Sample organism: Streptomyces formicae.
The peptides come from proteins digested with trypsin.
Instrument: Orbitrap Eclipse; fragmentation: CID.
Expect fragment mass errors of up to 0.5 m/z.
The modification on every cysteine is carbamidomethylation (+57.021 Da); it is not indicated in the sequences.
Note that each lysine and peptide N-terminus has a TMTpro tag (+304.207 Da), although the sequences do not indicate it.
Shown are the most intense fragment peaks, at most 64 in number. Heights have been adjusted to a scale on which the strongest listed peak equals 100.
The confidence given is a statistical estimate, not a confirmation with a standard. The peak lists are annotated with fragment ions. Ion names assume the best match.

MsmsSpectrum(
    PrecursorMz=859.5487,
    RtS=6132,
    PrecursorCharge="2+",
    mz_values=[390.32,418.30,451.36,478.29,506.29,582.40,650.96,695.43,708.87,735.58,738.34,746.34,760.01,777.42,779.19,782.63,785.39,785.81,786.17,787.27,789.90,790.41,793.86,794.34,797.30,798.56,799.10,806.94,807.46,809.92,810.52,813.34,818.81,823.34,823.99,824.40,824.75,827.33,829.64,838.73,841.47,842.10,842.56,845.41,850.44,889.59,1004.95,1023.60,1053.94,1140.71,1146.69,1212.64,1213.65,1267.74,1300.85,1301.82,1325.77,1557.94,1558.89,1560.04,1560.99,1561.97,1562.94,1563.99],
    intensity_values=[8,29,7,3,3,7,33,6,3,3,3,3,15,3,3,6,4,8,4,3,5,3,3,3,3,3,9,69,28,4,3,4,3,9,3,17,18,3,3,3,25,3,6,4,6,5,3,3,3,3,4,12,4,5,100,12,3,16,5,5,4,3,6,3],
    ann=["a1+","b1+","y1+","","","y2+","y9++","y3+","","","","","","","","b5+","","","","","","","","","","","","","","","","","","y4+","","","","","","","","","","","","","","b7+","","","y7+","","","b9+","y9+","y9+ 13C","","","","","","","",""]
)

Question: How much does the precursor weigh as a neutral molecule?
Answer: 1717.083 Da, obtained as 2 × (m/z − 1.00728).

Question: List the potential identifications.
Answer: LPGPLLQLMK
Match confidence: 99%

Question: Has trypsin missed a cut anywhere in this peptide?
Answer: The peptide contains none.

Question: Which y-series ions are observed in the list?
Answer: y1, y2, y3, y4, y7 and y9.

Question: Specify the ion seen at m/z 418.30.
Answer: The peak at m/z 418.30 is b1+: the first residue (L), charge 1+.

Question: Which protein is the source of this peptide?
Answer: Terpene synthase (KY5_2230c, A0A291Q6S3), residues 221 to 230.